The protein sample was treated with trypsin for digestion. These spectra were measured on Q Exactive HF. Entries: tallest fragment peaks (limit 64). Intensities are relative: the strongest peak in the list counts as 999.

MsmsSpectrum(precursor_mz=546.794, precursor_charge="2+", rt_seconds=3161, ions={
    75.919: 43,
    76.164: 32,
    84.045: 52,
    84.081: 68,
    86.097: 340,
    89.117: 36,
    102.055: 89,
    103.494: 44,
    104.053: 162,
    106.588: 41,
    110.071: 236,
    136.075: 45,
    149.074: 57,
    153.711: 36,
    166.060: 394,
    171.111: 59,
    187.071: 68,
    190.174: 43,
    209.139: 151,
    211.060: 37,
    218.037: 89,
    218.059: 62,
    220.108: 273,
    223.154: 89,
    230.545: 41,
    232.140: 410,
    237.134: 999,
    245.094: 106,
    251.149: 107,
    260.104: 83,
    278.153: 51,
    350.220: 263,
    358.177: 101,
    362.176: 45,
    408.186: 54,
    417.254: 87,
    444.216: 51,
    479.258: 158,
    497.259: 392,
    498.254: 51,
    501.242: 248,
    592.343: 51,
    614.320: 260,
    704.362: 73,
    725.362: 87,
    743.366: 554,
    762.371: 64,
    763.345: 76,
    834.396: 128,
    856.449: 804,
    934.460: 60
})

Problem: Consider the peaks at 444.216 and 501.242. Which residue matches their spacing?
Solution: Observed difference: 57.026. Matching residue: glycine (G). Residue mass: 57.021.

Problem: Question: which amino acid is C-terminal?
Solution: The residue is arginine (R).

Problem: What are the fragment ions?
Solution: 237.13 = b2 | 856.45 = y8 | 743.37 = y7 | 232.14 = y2 | 497.26 = y9^2 | 86.10 = imm. L/I | 350.22 = b3 | 614.32 = y6 | 501.24 = y5 | 110.07 = imm. H | 479.26 = b4 | 209.14 = a2 | 251.15 = internal HI | 102.06 = imm. E | 223.15 = internal HI-28 | 725.36 = y7-18 | 171.11 = internal IG | 84.05 = imm. E-18 | 592.34 = b5 | 444.22 = y4

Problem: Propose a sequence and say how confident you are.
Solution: VHIEIGPDGR
How sure: 99%

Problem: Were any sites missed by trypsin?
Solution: No.

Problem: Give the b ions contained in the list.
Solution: b2, b3, b4 and b5.